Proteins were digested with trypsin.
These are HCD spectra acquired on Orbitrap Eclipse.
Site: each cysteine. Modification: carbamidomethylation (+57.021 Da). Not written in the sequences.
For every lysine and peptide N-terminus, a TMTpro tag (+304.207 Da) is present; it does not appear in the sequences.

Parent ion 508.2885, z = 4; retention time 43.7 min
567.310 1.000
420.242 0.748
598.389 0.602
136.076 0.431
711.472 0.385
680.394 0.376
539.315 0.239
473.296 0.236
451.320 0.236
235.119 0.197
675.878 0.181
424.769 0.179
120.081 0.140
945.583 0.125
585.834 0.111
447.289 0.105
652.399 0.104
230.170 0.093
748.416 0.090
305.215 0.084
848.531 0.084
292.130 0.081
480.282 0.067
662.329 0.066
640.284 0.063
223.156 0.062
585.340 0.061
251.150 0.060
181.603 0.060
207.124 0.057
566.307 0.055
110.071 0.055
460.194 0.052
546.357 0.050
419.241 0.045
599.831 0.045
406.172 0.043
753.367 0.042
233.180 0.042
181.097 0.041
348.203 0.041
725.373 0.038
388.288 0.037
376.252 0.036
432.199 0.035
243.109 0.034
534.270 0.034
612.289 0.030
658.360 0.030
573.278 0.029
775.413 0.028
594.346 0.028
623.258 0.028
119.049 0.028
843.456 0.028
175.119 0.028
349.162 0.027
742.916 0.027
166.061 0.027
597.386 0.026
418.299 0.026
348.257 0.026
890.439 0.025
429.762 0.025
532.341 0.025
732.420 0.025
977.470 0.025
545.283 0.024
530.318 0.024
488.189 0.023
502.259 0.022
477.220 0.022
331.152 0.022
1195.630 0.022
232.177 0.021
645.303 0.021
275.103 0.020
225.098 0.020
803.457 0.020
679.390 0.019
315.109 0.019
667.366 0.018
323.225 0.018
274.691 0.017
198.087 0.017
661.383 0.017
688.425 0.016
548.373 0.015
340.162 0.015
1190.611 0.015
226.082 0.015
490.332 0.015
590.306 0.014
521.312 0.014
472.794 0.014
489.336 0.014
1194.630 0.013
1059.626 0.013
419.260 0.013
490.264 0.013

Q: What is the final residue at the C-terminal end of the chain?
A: Lysine, symbol K.

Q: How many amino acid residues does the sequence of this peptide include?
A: It has 11 residues.

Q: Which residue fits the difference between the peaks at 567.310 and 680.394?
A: The step is 113.084; leucine or isoleucine (L/I) has residue mass 113.084 and matches it.

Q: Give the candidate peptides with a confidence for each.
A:
1. DFIYQNPHIFK (99%)

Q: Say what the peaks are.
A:
mz,ion
110.071,immonium H
120.081,immonium F
136.076,immonium Y
207.124,internal PH-CO
223.156,internal HI-CO
235.119,internal PH
243.109,internal QN
251.150,internal HI
292.130,internal YQ
305.215,whole tag
340.162,internal QNP
348.203,internal PHI
349.162,internal NPH
406.172,internal YQN
420.242,b1
424.769,y4^2+
451.320,y1
473.296,y5^2+
477.220,internal QNPH
530.318,y6^2+
539.315,a2
567.310,b2
585.834,y7-NH3^2+
594.346,y7^2+
598.389,y2
652.399,a3
667.366,y8-NH3^2+
675.878,y8^2+
680.394,b3
711.472,y3
732.420,y9^2+
843.456,b4
848.531,y4
945.583,y5
1059.626,y6